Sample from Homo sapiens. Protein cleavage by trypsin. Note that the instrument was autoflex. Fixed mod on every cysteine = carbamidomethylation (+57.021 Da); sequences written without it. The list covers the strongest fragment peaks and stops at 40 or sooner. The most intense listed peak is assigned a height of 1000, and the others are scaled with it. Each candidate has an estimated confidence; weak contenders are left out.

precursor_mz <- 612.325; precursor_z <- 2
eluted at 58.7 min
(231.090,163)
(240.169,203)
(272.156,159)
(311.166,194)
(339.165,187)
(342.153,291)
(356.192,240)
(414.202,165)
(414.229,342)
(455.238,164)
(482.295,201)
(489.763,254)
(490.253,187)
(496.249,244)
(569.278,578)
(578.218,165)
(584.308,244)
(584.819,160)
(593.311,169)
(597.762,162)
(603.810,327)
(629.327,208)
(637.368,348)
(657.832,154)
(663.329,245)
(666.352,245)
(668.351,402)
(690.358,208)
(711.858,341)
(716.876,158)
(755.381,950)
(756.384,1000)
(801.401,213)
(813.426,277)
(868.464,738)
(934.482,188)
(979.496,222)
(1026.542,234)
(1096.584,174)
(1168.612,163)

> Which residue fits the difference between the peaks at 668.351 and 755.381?
That is a gap of 87.030, so it matches serine (S) (residue mass 87.032).

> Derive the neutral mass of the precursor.
1222.635 Da, where the mass equals 2 times (m/z − 1.00728).

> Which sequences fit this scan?
LNQLSVNLWH
Reliability: 99%
Also possible: n/a

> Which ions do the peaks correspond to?
* 339.165 = b3-NH3
* 342.153 = y2
* 356.192 = b3
* 455.238 = y3
* 489.763 = y8-H2O²⁺
* 490.253 = y8-NH3²⁺
* 569.278 = y4
* 603.810 = prec-NH3²⁺
* 637.368 = b6-H2O
* 668.351 = y5
* 755.381 = y6
* 868.464 = y7
* 979.496 = y8-NH3

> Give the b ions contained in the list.
b3.